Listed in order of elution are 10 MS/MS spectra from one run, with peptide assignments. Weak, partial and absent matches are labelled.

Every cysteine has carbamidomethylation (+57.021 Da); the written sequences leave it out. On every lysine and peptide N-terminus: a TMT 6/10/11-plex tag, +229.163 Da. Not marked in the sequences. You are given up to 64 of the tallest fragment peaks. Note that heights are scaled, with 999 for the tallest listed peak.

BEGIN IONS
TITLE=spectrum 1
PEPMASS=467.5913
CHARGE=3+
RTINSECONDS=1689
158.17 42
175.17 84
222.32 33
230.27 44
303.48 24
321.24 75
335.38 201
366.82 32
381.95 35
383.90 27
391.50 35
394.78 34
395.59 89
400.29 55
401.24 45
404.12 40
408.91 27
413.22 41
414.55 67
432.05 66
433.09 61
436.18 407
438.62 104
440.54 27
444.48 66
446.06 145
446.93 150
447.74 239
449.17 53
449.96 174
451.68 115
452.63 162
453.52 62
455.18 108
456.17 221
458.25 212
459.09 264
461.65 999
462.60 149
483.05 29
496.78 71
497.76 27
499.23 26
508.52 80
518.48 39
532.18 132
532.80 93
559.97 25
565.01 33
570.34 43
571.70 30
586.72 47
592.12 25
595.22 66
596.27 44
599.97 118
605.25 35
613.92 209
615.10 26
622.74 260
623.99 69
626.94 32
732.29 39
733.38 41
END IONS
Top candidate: unassigned

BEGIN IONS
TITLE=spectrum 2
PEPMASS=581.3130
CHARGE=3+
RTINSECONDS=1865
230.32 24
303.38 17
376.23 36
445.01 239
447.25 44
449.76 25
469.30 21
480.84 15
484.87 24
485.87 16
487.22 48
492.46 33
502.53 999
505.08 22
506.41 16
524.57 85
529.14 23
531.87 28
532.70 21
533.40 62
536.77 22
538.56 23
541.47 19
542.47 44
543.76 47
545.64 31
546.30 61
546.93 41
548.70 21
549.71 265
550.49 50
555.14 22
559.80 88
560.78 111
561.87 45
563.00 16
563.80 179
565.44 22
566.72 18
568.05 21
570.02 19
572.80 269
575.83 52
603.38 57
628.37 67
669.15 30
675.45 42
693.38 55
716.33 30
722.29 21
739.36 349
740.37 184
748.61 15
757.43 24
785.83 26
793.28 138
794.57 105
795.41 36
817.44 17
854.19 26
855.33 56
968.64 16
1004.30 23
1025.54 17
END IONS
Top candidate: QEHDDRVQEK
Assignment confidence: very likely, 90%
PTMs: only the fixed ones
Precursor error: +0.6 ppm
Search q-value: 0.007
Protein match: Ribosomal RNA processing protein 36 (PAPYR_2687, A0ABQ8UNV0)
Labelled peaks:
376.23 y1
445.01 y5^2+
502.53 y6^2+
559.80 y7^2+
628.37 y8^2+
739.36 b4
469.30 b2-H2O
722.29 b4-NH3
740.37 b4 M+1

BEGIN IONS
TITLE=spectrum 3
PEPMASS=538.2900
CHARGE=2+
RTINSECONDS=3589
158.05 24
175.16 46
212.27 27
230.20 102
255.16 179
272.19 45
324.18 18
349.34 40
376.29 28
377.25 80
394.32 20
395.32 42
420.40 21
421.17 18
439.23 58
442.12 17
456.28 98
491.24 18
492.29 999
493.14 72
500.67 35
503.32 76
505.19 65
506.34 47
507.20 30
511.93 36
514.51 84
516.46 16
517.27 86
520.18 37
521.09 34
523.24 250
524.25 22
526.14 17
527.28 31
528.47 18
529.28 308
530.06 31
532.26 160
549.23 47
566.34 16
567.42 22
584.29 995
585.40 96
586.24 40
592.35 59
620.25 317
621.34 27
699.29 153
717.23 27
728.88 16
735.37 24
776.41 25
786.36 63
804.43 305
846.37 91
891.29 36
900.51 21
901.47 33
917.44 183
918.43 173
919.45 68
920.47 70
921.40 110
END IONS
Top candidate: FDGAPSPR
Assignment confidence: near certain, 98%
PTMs: only the fixed ones
Precursor error: -0.6 ppm
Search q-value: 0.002
Protein match: Uncharacterized protein (PAPYR_3364, A0ABQ8UUE1)
Labelled peaks:
175.16 y1
272.19 y2
456.28 y4
527.28 y5
584.29 y6
699.29 y7
377.25 b1
492.29 b2
549.23 b3
620.25 b4
804.43 b6
901.47 b7
158.05 y1-NH3
439.23 y4-NH3
566.34 y6-H2O
532.26 b3-NH3
786.36 b6-H2O
349.34 a1
592.35 a4
776.41 a6
255.16 y2-NH3 or y5-H2O^2+
529.28 p-H2O^2+
493.14 b2 M+1
585.40 y6 M+1
621.34 b4 M+1

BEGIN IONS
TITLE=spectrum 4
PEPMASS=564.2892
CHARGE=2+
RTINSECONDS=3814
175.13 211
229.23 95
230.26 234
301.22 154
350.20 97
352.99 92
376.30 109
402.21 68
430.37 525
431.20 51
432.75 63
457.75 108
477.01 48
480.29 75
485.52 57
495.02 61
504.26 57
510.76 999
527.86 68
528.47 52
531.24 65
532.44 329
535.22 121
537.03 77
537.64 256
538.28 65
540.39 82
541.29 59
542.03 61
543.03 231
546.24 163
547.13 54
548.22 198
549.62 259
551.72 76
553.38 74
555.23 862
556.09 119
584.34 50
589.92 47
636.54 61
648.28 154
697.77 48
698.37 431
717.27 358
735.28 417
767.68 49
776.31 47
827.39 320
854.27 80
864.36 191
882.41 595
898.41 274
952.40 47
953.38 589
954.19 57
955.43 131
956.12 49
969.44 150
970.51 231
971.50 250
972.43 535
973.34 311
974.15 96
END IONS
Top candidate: AEMSSFAR
Assignment confidence: very likely, 85%
Other possibilities: other [long shot, 15%]
PTMs: only the fixed ones
Precursor error: -0.5 ppm
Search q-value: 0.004
Protein match: E3 ubiquitin-protein ligase (PAPYR_5673, A0ABQ8UGX6)
Labelled peaks:
175.13 y1
480.29 y4
698.37 y6
827.39 y7
301.22 b1
430.37 b2
648.28 b4
735.28 b5
882.41 b6
953.38 b7
229.23 y2-NH3
376.30 y3-NH3
717.27 b5-H2O
864.36 b6-H2O
402.21 a2
555.23 p-H2O^2+
431.20 b2 M+1
954.19 b7 M+1

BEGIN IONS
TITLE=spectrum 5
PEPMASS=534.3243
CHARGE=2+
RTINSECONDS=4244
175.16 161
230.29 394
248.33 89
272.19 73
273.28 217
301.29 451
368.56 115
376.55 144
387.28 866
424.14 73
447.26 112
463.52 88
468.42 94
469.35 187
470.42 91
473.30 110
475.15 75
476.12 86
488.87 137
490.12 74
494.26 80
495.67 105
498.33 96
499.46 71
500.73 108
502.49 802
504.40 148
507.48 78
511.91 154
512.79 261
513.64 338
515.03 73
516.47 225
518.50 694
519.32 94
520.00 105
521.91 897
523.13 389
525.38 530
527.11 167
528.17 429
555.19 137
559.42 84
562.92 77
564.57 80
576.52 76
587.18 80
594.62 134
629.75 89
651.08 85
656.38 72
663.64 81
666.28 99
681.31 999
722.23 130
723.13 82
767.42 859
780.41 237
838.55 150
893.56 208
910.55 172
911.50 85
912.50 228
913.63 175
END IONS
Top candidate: APAPDVLR
Assignment confidence: likely, 75%
Other possibilities: other [long shot, 25%]
Labelled peaks:
175.16 y1
387.28 y3
502.49 y4
767.42 y7
301.29 b1
469.35 b3
681.31 b5
780.41 b6
893.56 b7
273.28 a1
525.38 p-H2O^2+

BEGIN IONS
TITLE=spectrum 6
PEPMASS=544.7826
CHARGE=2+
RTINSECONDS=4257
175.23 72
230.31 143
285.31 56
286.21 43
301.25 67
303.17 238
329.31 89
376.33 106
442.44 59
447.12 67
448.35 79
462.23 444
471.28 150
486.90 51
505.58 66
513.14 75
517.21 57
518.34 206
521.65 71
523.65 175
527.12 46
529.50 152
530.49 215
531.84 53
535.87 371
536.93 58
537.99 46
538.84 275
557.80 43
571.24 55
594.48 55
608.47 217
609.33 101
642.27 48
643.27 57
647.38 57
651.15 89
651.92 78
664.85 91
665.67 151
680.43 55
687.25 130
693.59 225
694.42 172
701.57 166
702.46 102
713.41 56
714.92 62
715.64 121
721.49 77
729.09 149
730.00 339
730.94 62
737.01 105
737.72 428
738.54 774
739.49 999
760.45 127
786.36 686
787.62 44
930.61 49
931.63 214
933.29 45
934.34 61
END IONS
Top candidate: unknown

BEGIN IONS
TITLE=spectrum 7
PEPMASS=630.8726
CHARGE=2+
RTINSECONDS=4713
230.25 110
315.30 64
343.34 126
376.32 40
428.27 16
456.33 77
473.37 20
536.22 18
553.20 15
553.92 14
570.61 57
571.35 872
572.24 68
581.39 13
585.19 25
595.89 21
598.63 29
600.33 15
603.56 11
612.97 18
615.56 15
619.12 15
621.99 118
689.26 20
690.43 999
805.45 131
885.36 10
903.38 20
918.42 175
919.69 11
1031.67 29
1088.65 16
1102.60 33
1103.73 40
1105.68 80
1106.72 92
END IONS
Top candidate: IIDGPCK
Assignment confidence: toss-up, 40%
Other possibilities: LIDGPCK [toss-up, 40%]; other [long shot, 20%]
Labelled peaks for the first candidate:
376.32 y1
690.43 y4
805.45 y5
918.42 y6
343.34 b1
456.33 b2
571.35 b3
315.30 a1
621.99 p-H2O^2+
572.24 b3 M+1

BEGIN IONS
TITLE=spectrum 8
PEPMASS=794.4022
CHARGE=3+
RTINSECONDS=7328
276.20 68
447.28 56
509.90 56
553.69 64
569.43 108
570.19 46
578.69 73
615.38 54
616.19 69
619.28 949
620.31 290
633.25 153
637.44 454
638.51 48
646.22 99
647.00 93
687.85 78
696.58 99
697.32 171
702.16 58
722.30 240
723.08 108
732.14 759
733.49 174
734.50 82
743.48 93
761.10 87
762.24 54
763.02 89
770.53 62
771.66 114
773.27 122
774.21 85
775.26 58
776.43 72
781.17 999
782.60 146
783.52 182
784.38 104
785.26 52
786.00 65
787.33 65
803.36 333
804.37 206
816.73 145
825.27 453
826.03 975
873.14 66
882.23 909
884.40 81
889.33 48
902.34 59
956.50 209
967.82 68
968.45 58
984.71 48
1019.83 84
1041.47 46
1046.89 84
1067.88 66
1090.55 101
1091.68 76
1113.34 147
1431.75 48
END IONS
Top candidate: MAQLSEESSVTSVALPMDTR
Assignment confidence: very likely, 90%
PTMs: only the fixed ones
Precursor error: +1.3 ppm
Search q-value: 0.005
Protein match: U3 small nucleolar RNA-associated protein 21 (PAPYR_10225, A0ABQ8U6E8)
Labelled peaks:
276.20 y2
619.28 y5
732.14 y6
803.36 y7
1090.55 y10
889.33 b6
646.22 b10^2+
697.32 b11^2+
825.27 b14^2+
882.23 b15^2+
884.40 y8-H2O
743.48 b5-NH3
637.44 b10-H2O^2+
687.85 b11-H2O^2+
781.17 b13-H2O^2+
873.14 b15-H2O^2+
620.31 y5 M+1
804.37 y7 M+1
1091.68 y10 M+1

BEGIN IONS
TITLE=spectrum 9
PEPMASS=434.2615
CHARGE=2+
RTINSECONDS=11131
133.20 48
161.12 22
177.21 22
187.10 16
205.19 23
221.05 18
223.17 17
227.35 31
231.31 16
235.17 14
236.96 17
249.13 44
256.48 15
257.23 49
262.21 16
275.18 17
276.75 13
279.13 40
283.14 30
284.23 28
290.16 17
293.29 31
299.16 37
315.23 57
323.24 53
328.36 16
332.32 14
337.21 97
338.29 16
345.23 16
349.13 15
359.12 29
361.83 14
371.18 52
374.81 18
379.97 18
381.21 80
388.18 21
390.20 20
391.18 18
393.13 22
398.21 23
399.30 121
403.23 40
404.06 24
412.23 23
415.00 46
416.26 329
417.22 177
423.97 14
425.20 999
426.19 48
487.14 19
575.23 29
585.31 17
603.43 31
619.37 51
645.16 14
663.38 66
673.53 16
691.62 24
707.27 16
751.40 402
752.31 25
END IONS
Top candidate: no reliable match

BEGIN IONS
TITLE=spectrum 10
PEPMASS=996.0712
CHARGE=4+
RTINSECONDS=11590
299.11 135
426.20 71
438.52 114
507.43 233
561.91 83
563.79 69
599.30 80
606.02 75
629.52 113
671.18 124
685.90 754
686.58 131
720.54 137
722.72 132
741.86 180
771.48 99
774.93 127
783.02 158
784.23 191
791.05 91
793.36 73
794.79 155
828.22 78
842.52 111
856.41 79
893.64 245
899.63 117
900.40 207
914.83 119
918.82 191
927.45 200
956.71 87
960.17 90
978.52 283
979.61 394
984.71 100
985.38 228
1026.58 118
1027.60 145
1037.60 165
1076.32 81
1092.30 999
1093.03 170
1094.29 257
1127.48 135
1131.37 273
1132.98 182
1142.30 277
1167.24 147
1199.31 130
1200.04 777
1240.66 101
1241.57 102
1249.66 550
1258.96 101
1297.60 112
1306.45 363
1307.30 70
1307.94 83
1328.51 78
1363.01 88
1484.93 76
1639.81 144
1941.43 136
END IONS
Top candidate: LASAVGADVLMILTDVPAAIINYGKPNAQALGTVR
Assignment confidence: very likely, 90%
PTMs: only the fixed ones
Precursor error: +0.5 ppm
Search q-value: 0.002
Protein match: Carbamate kinase (PAPYR_6208, A0ABQ8UFR7)
Labelled peaks:
1026.58 y10
1092.30 y19^2+
1199.31 y21^2+
1249.66 y22^2+
1306.45 y23^2+
1363.01 y24^2+
1484.93 y26^2+
507.43 b9^2+
563.79 b10^2+
629.52 b11^2+
685.90 b12^2+
1076.32 b20^2+
599.30 y6-NH3
771.48 a7
1132.98 b21^2+ or y20-H2O^2+
1240.66 y22-H2O^2+ or b11-NH3

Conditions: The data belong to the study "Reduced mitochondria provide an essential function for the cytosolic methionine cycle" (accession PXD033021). The biological material was derived from Paratrimastix pyriformis. Sample details: material: cells; tmt channels: differential centrifugation subcellular fractions (LOPIT). The proteins underwent trypsin digestion. Instrument and fragmentation method: Orbitrap Fusion, CID. Fragment m/z values are accurate only to about 0.5.